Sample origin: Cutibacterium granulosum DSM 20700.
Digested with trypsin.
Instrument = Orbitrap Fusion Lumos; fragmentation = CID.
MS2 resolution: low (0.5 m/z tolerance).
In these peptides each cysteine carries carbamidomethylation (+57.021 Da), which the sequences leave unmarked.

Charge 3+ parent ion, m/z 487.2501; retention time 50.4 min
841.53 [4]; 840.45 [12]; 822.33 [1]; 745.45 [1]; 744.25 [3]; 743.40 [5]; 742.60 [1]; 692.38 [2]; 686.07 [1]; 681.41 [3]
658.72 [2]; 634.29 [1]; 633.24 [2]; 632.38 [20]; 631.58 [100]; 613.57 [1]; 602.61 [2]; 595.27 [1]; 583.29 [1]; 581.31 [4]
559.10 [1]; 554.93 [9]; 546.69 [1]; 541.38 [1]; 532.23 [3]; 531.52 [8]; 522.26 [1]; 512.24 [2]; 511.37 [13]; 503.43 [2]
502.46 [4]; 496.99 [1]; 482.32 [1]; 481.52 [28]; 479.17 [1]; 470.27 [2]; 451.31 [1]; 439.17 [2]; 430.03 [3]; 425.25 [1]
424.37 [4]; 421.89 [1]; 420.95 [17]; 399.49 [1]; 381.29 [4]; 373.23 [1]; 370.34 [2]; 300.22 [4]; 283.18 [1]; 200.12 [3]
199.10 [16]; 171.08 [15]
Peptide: VVTVVDWSDHFR
Confidence: 0.90
Alternative assignments: none
Mods: none
Elemental formula: C67H98N18O19
Calculated mass: 1458.7256 Da
Precursor error: +2.0 ppm
Intensity explained: 46%
Bonds covered: 4 of 11
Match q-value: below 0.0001
Source protein: Glycosyltransferase, group 1 family protein (H641_03727, U1GGB8)
Species: Cutibacterium granulosum
Fragment matches: 424.37 y6^2 | 531.52 y8^2 | 631.58 y10^2 | 199.10 b2 | 300.22 b3 | 381.29 b4-18 | 171.08 a2